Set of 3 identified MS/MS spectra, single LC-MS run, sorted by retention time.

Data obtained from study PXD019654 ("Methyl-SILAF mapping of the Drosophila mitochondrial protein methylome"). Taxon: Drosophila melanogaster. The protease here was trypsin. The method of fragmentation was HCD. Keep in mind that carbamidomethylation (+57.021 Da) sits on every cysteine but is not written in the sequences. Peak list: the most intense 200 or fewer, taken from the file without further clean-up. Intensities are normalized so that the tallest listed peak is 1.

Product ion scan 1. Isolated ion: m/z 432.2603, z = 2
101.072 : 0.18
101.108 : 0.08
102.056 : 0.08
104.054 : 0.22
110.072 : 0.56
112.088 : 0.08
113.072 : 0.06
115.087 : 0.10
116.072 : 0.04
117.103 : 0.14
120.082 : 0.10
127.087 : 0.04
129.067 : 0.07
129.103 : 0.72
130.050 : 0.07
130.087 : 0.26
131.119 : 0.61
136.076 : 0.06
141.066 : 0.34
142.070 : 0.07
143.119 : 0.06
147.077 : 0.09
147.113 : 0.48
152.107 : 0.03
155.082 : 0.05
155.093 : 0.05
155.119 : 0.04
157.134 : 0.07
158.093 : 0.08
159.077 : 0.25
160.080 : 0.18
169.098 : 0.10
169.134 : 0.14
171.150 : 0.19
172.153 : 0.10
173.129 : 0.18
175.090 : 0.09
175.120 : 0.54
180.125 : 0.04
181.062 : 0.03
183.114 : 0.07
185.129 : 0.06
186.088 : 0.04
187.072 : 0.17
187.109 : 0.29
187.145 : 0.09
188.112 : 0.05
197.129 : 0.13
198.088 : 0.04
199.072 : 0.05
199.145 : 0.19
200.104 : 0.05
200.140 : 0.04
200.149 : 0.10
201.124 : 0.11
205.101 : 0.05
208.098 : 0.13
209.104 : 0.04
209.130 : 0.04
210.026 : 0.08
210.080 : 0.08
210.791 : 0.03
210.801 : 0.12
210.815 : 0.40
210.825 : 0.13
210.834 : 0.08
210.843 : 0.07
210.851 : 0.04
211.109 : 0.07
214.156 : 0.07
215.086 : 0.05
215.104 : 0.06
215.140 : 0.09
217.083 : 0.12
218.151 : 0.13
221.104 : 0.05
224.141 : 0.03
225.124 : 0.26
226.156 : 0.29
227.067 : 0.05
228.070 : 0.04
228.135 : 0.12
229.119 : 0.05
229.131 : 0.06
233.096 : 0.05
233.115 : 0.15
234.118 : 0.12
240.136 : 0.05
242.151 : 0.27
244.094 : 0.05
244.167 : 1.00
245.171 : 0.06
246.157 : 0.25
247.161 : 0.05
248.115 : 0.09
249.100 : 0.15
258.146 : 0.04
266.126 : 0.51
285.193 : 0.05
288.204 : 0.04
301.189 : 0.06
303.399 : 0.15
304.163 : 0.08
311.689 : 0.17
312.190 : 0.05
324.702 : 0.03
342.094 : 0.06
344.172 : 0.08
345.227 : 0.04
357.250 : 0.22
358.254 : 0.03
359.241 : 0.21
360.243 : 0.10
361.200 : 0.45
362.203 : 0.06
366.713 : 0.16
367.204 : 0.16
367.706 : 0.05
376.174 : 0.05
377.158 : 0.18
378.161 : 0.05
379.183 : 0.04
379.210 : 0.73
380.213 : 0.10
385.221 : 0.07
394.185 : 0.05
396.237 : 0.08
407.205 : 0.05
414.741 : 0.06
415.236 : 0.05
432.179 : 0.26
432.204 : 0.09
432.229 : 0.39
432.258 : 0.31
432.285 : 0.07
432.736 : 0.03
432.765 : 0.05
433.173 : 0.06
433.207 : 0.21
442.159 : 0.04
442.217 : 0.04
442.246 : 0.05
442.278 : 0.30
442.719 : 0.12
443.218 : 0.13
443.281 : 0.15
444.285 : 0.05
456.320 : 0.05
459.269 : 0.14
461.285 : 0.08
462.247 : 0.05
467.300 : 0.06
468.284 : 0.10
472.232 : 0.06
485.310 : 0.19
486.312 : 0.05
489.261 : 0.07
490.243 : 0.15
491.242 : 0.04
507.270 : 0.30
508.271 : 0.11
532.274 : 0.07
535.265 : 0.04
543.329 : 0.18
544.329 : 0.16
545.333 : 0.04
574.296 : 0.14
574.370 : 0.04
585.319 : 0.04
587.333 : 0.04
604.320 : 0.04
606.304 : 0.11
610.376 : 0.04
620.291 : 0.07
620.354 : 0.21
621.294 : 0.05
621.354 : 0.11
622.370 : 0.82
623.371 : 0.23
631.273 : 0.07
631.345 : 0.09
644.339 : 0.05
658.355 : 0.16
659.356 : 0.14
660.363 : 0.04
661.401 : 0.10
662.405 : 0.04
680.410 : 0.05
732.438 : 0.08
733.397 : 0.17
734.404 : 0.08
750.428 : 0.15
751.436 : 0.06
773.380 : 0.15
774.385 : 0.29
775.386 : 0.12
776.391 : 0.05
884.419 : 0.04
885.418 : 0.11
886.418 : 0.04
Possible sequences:
1) LQHQLPK, probability 99%
Formula: C39H66N12O10; Theoretical neutral mass: 862.5025 Da; Error: +4.1 ppm; Bonds covered: 6 of 6; Protein: Large ribosomal subunit protein mL44 (mRpL44, Q7K141); Cleavage: one end was not made by the enzyme
Fragment assignments: 101.072 immonium Q, 101.108 immonium K, 110.072 immonium H, 129.103 y1-H2O, 130.087 y1-NH3, 147.113 y1, 214.156 a2, 224.141 b2-H2O, 225.124 b2-NH3, 226.156 y2-H2O, 242.151 b2, 244.167 y2, 245.171 y2 13C, 311.689 y5²⁺, 312.190 y5²⁺ 13C, 357.250 y3, 358.254 y3 13C, 361.200 b3-H2O, 362.203 b3-H2O 13C, 367.204 y6-NH3²⁺, 367.706 y6-NH3²⁺ 13C, 379.210 b3, 380.213 b3 13C, 394.185 int(QHQ), 432.258 precursor²⁺, 467.300 y4-H2O, 468.284 y4-NH3, 485.310 y4, 486.312 y4 13C, 489.261 b4-H2O, 490.243 b4-NH3, 491.242 b4-NH3 13C, 507.270 b4, 508.271 b4 13C, 620.354 b5, 621.354 b5 13C, 622.370 y5, 623.371 y5 13C, 733.397 y6-NH3, 734.404 y6-NH3 13C, 750.428 y6, 751.436 y6 13C

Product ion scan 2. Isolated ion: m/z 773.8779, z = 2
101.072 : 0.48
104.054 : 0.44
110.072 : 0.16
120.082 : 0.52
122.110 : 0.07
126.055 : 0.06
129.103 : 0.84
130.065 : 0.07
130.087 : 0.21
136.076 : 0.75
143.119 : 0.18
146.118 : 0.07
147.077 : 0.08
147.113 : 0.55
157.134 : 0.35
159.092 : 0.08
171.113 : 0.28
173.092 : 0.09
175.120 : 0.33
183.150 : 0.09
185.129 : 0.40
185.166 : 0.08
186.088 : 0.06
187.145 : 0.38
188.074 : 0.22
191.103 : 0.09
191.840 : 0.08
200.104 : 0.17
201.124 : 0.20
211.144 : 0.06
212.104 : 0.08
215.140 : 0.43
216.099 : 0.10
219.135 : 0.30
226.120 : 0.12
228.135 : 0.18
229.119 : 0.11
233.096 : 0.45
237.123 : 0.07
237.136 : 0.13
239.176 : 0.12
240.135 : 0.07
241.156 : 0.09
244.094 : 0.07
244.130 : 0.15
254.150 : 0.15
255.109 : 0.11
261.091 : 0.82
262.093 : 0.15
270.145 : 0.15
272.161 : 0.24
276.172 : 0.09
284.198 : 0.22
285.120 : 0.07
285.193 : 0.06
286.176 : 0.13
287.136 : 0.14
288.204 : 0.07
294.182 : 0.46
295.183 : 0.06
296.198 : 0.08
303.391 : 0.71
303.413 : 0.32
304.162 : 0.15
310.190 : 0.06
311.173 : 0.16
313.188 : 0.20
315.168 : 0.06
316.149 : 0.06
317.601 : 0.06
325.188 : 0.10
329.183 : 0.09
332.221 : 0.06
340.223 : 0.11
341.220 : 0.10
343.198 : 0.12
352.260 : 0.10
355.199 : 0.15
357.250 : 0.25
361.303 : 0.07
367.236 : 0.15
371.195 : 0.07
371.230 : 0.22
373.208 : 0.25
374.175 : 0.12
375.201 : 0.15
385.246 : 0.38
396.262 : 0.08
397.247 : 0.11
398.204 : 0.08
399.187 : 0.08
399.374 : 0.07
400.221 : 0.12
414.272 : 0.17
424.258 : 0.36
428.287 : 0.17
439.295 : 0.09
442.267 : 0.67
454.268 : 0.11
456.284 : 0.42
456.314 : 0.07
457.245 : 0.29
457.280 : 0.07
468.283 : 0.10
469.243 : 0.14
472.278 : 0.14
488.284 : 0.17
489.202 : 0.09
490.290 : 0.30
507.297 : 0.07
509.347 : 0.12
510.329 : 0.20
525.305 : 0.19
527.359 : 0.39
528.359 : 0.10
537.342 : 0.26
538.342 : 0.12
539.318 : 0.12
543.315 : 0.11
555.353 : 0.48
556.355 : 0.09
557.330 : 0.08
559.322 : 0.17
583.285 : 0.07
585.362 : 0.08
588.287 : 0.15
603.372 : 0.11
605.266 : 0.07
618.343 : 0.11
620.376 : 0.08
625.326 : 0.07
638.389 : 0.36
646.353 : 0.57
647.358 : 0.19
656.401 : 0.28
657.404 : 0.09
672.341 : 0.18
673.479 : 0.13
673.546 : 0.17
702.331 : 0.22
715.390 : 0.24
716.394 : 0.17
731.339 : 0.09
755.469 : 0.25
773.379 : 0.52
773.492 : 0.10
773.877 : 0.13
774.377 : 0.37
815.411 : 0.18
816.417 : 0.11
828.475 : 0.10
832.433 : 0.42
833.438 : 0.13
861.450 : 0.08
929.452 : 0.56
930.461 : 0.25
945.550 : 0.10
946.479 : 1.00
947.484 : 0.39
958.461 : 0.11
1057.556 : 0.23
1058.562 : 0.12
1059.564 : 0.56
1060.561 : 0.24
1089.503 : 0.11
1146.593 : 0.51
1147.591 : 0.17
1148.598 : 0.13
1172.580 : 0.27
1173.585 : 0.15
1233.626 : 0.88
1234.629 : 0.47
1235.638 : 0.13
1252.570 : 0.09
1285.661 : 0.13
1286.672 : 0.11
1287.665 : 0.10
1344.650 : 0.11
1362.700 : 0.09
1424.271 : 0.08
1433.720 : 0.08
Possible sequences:
1) MELDKNLNMYFK selected as M+1, probability 99%
Formula: C69H108N16O20S2; Theoretical neutral mass: 1544.7367 Da; Bonds covered: 10 of 11; Protein: GEO07594p1 (mRpS17, Q9W199)
Fragment assignments: 104.054 immonium M, 120.082 immonium F, 129.103 y1-H2O, 130.087 y1-NH3, 136.076 immonium Y, 147.113 y1, 233.096 a2, 261.091 b2, 262.093 b2 13C, 276.172 y2-H2O, 294.182 y2, 295.183 y2 13C, 374.175 b3, 457.245 y3, 489.202 b4, 588.287 y4, 702.331 y5, 731.339 b6, 773.379 precursor²⁺, 773.877 precursor²⁺ 13C, 815.411 y6, 816.417 y6 13C, 929.452 y7, 930.461 y7 13C, 958.461 b8, 1057.556 y8, 1058.562 y8 13C, 1089.503 b9, 1172.580 y9, 1173.585 y9 13C, 1252.570 b10, 1285.661 y10, 1286.672 y10 13C, 1287.665 y10 13C2

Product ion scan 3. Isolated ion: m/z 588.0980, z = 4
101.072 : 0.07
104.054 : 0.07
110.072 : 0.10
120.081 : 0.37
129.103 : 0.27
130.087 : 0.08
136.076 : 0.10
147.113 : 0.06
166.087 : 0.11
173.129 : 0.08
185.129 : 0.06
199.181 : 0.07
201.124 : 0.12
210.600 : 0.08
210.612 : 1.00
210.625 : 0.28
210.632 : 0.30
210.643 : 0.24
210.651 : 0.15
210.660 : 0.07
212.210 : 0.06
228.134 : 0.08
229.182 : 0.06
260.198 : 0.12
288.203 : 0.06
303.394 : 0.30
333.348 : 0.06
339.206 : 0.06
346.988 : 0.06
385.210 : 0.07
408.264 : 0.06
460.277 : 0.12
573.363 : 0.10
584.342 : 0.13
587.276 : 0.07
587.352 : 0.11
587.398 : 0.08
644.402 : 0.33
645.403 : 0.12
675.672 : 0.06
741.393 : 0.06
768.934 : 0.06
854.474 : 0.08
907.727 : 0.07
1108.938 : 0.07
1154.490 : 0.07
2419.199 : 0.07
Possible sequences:
1) DLKNLVILDRIENPAAIAELK selected as M+1, probability 90%
Formula: C105H182N28O32; Theoretical neutral mass: 2347.3475 Da; Bonds covered: 7 of 20
Fragment assignments: 129.103 y1-H2O, 130.087 y1-NH3, 147.113 y1, 201.124 a2, 260.198 y2, 339.206 b3-H2O, 385.210 int(AIAE), 460.277 y4, 573.363 y5, 584.342 b5, 644.402 y6, 645.403 y6 13C, 768.934 b13²⁺